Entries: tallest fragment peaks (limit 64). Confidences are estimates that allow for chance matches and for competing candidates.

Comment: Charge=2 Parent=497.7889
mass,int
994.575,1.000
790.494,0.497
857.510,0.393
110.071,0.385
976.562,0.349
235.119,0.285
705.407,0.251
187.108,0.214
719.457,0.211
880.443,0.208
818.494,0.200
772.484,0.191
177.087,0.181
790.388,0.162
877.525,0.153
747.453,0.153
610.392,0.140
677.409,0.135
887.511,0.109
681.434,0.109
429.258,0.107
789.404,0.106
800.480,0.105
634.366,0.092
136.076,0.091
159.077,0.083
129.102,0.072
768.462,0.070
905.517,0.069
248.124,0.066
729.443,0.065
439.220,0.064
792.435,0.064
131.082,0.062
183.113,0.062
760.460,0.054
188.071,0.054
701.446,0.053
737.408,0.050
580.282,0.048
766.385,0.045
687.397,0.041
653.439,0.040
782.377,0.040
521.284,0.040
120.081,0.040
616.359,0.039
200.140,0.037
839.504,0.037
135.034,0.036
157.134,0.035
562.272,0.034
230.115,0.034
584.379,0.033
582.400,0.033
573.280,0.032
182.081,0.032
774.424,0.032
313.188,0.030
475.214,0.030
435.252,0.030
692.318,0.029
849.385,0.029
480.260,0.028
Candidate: HPSKALIASA, 99%
Modifications: none; Error: +2.5 ppm; Bond coverage: 7 of 9; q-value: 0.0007; Protein match: Striatin-4 (STRN4, Q9NRL3); Protein's organism: Homo sapiens; Precursor neutral mass: 993.563 Da; Order not shown by the fragments: S3-A5
Peak annotations: y2 (177.087), y3 (248.124), y8 (760.460), y9 (857.510), y9^2 (429.258), b2 (235.119), b5 (521.284), b6 (634.366), b7 (747.453), b8 (818.494), b9 (905.517), y2-H2O (159.077), y3-H2O (230.115), y9-H2O (839.504), b6-H2O (616.359), b7-H2O (729.443), b8-H2O (800.480), b9-H2O (887.511), a7 (719.457), a8 (790.494), a9 (877.525), parent (994.575), int. PSK (313.188), int. PSKALI (610.392), H immonium (110.071)

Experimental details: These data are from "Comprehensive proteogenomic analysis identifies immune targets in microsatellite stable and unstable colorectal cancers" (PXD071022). The sample was prepared from Homo sapiens. Sample details: material: primary tumor tissue (colon); clinical group: colorectal adenocarcinoma; extract: HLA class I peptides (W6/32 immunoprecipitation). Was there a digestion step? No, the peptides were measured without protease treatment. The peptides were measured on Orbitrap Ascend.